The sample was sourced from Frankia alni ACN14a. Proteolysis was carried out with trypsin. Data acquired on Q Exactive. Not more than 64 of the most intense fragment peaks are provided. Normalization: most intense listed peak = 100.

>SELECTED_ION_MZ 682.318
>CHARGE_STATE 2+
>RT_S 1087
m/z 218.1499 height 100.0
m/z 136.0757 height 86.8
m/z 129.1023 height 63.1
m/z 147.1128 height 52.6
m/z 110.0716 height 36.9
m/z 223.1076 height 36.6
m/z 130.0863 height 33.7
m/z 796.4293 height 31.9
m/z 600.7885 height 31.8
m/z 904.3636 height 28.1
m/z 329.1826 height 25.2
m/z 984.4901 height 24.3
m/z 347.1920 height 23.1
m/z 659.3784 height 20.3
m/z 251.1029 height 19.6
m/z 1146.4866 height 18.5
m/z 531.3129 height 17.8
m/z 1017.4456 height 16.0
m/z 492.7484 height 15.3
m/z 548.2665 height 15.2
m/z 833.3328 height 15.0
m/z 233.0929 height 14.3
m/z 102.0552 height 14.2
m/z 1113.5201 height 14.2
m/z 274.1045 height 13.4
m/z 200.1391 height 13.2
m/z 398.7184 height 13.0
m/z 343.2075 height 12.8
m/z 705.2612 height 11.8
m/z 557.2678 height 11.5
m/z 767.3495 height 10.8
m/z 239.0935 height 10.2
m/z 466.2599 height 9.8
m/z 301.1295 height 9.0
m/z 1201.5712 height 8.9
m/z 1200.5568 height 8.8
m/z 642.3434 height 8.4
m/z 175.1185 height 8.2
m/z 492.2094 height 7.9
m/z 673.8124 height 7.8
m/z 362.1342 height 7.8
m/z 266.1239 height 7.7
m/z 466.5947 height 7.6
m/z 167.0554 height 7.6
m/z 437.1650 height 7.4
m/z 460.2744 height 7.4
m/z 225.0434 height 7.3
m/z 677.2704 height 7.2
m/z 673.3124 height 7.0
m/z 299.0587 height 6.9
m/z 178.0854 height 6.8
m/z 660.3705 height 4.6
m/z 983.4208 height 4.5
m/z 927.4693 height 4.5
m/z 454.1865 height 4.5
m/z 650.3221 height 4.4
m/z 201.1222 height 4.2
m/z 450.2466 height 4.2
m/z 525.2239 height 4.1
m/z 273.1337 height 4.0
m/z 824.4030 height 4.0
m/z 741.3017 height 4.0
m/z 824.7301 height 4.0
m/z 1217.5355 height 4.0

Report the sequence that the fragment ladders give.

With a charge of 2+, the precursor at m/z 682.318 amounts to 1362.621 Da as a neutral molecule.

Series: y; read from: C-terminus; start: water plus a proton (19.018):
y1 147.1128: +128.0950 = K
y2 218.1499: +71.0371 = A
y3 347.1920: +129.0421 = E
y4 460.2744: +113.0824 = L/I
y5 531.3129: +71.0385 = A
y6 659.3784: +128.0655 = Q
y7 796.4293: +137.0509 = H
y8 927.4693: +131.0400 = M
y9 984.4901: +57.0208 = G
y10 1113.5201: +129.0300 = E
y11 1200.5568: +87.0367 = S
Interval from the last y ion to the full peptide (MH+): 163.07 = Y

Start at 1.007 (a proton) and follow the b series from the N-terminus:
b2 251.1029: +250.0956 = a gap, perhaps S + Y
b(n) 437.1650: +186.0621 = a gap, perhaps W, or A + D, or E + G
b(n) 705.2612: +268.0962 = a gap, perhaps H + M
b(n) 833.3328: +128.0716 = Q
b(n) 904.3636: +71.0308 = A
b(n) 1017.4456: +113.0820 = L/I
b(n) 1146.4866: +129.0410 = E
b(n) 1217.5355: +71.0489 = A
The whole peptide (MH+ - H2O) lies 128.08 above the last b ion, matching K

The spectrum matches YSEGMHQAIEAK, whose calculated mass is 1362.624 Da. Caveat: nothing in these steps tells L from I.

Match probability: 0.99
Peak identities:
- 102.0552: imm E
- 110.0716: imm H
- 129.1023: y1-H2O
- 130.0863: y1-NH3
- 136.0757: imm Y
- 147.1128: y1
- 200.1391: y2-H2O
- 201.1222: y2-NH3
- 218.1499: y2
- 223.1076: a2
- 233.0929: b2-H2O
- 251.1029: b2
- 266.1239: internal HQ
- 274.1045: internal SEG
- 329.1826: y3-H2O
- 347.1920: y3
- 362.1342: b3-H2O
- 398.7184: y7(2+)
- 437.1650: b4
- 450.2466: internal HQAI
- 454.1865: internal GMHQ
- 460.2744: y4
- 492.7484: y9(2+)
- 531.3129: y5
- 548.2665: y10-H2O(2+)
- 557.2678: y10(2+)
- 600.7885: y11(2+)
- 642.3434: y6-NH3
- 659.3784: y6
- 673.3124: parent-H2O(2+)
- 673.8124: parent-NH3(2+)
- 677.2704: a6
- 705.2612: b6
- 796.4293: y7
- 833.3328: b7
- 904.3636: b8
- 927.4693: y8
- 984.4901: y9
- 1017.4456: b9
- 1113.5201: y10
- 1146.4866: b10
- 1200.5568: y11
- 1217.5355: b11